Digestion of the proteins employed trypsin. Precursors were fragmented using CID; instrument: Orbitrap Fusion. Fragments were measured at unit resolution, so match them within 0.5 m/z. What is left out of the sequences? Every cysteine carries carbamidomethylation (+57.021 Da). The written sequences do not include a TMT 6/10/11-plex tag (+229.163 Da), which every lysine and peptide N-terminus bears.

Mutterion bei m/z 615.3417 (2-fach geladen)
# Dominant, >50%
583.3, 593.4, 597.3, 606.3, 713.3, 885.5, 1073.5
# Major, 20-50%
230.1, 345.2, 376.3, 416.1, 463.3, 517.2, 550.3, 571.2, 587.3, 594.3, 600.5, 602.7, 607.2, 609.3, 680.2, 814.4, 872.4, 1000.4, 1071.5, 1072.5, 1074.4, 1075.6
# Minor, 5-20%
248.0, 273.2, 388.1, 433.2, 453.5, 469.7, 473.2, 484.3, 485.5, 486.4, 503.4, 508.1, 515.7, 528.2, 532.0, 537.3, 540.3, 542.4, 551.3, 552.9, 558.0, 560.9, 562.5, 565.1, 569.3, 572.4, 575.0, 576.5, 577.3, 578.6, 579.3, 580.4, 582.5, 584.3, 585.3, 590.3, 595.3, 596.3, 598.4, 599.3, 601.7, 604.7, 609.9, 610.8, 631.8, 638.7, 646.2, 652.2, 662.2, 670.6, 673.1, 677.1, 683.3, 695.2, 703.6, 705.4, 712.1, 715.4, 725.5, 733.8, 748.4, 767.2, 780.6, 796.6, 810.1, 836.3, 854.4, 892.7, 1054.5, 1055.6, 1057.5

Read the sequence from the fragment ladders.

Charge 2+ and m/z 615.3417 put the neutral mass of the precursor at 1228.669 Da.

y series, C-terminal residue first, counted from water plus a proton (19.018):
y1 376.3: +357.3 = K(+229.16)
y2 463.3: +87.0 = S
y3 550.3: +87.0 = S
y4 713.3: +163.0 = Y
y5 814.4: +101.1 = T
y6 885.5: +71.1 = A
What is left from the last y ion to MH+: 344.2 = D with the terminal +229.16

From the N-terminus, the b series, with one proton (1.007) as its origin:
b1 345.2: +344.2 = D with the terminal +229.16
b2 416.1: +70.9 = A
b3 517.2: +101.1 = T
b4 680.2: +163.0 = Y
b6 854.4: +174.2 = possibly S + S
From the last b ion up to MH+ less water: 357.3 = K(+229.16)

The spectrum matches DATYSSK, whose calculated mass is 1228.671 Da.

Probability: 0.99
Peak assignments: 376.3 y1; 463.3 y2; 550.3 y3; 713.3 y4; 814.4 y5; 885.5 y6; 345.2 b1; 416.1 b2; 517.2 b3; 680.2 b4; 854.4 b6; 662.2 b4-H2O; 836.3 b6-H2O; 388.1 a2; 606.3 parent-H2O 2+; 551.3 y3 isotope